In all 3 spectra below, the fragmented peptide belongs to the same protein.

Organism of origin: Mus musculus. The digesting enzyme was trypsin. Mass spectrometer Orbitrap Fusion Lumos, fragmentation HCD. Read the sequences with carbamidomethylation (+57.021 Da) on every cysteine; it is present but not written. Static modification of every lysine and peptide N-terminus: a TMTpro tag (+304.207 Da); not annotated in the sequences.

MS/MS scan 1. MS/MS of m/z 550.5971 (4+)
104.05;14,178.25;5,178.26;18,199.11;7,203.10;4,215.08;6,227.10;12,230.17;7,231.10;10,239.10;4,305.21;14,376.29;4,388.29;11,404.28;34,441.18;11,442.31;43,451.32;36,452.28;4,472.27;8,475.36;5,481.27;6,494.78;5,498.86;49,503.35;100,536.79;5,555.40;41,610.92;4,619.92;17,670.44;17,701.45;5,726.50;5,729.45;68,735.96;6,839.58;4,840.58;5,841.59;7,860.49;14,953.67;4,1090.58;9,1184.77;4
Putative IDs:
* VVPEMTEILKK (confidence 0.99)
Labelled peaks:
imm(M) 104.05
PE-CO internal 199.11
TE-CO internal 203.10
PE internal 227.10
TE internal 231.10
whole tag 305.21
a1 376.29
b1 404.28
y2++ 442.31
y1 451.32
a2 475.36
y3++ 498.86
b2 503.35
y4++ 555.40
y5-H2O++ 610.92
y5++ 619.92
y6++ 670.44
a4 701.45
b4 729.45
y7++ 735.96
b5 860.49
b7 1090.58

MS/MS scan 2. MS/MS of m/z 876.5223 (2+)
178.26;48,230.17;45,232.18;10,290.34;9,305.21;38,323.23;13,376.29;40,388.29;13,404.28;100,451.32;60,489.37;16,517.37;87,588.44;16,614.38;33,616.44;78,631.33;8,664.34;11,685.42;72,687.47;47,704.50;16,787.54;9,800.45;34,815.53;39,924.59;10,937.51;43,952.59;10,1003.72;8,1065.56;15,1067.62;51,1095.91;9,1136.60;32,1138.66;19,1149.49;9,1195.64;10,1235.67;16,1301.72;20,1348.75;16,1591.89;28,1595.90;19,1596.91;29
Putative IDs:
* VLVAQHDAYK (confidence 0.99)
Labelled peaks:
whole tag 305.21
a1 376.29
b1 404.28
y1 451.32
a2 489.37
b2 517.37
a3 588.44
y2 614.38
b3 616.44
y3 685.42
b4 687.47
a5 787.54
y4 800.45
b5 815.53
a6 924.59
y5 937.51
b6 952.59
y6 1065.56
b7 1067.62
y7 1136.60
b8 1138.66
y8 1235.67
b9 1301.72
y9 1348.75

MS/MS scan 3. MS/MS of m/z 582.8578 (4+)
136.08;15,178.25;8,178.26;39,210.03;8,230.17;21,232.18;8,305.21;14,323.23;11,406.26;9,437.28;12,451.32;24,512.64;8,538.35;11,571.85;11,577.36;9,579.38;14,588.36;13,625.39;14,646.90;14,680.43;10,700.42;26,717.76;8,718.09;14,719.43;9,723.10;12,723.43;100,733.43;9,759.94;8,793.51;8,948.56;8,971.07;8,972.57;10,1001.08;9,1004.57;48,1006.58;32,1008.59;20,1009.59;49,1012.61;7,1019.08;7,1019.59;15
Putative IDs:
* LTKSDRPELTGAK (confidence 0.99)
Labelled peaks:
whole tag 305.21
b6+++ 437.28
y1 451.32
b8+++ 512.64
b5++ 577.36
y3 579.38
y8++ 588.36
b6-NH3++ 646.90
y4 680.43
b8-NH3++ 759.94
y5 793.51

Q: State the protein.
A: Electron transfer flavoprotein subunit alpha, mitochondrial (Etfa, Q99LC5).

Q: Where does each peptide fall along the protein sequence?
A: VLVAQHDAYK (76-85), LTKSDRPELTGAK (204-216), VVPEMTEILKK (322-332).

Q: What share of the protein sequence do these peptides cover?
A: 34/333 residues (10%).